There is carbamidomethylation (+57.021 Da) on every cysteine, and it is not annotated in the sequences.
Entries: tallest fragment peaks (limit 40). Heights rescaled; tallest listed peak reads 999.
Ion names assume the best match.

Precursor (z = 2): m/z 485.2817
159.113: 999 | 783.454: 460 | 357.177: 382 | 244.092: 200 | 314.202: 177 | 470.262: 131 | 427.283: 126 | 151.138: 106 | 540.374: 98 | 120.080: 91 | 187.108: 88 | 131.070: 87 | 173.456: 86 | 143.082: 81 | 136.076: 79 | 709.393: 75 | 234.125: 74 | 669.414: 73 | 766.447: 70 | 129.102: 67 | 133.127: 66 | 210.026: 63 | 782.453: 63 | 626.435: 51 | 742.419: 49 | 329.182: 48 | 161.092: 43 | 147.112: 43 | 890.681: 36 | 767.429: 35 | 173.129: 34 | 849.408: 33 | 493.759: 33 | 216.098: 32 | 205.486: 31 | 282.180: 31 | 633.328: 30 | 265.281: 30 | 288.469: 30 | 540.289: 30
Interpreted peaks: 151.138 = y1 +K(+4) | 314.202 = y2 +Y | 427.283 = y3 +I | 540.374 = y4 +L | 669.414 = y5 +E | 783.454 = y6 +N | 187.108 = b2 +SV | 133.127 = y1-H2O | 159.113 = a2 | 216.098 = NE-CO internal | 244.092 = NE internal | 357.177 = NEL internal | 470.262 = NELI internal | 136.076 = immonium Y
Hits:
  SVNELIYK(+4) [0.99]
Chemical formula: C44H68[2H]4N10O14; Error: +0.8 ppm; Matched intensity: 69%; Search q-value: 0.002; From protein: Large ribosomal subunit protein uL30 (RPL7, P18124); Taxon: Homo sapiens; Residues whose order the peaks leave open: S1-V2

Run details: Biological source: Homo sapiens. Experimental condition: strain: HEK293T; material: cells; extract: FLAG pull-down of PP7-tagged RNA. Protease used: trypsin. Fragmentation by HCD; spectra measured on Orbitrap Fusion.